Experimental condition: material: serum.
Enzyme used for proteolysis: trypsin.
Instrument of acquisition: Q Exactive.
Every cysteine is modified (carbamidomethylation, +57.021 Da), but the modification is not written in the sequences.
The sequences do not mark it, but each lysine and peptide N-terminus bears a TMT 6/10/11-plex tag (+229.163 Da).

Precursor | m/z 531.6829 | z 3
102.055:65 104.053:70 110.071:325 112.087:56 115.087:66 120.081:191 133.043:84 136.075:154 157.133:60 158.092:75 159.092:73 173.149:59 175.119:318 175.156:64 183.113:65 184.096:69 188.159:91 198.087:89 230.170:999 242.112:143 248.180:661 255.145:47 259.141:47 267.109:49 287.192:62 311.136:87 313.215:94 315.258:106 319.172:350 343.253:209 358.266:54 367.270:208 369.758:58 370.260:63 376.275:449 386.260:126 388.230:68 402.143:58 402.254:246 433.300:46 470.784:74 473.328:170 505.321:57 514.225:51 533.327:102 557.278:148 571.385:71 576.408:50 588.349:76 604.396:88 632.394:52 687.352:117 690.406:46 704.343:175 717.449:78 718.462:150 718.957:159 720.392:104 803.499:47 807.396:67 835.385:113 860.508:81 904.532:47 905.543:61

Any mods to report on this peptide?
Yes. To report: deamidation on N6.

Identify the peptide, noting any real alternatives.
GVFVLN[Deamidated]KK (prob. 0.98)

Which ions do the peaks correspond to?
y1+: 376.275
y2++: 367.270
y6++: 604.396
b1+: 287.192
b2+: 386.260
b3+: 533.327
b4+: 632.394
b6+: 860.508
a2+: 358.266
imm(F): 120.081
intact tag: 230.170

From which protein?
Complement C3 (C3, Q2UVX4, Bos taurus), residues 599 to 606 (other genes whose proteins hold it: 1).

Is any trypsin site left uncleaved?
Missed cleavages: 1; C-terminal to K7.

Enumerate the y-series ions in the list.
y1, y2 and y6.

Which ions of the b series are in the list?
b1, b2, b3, b4 and b6.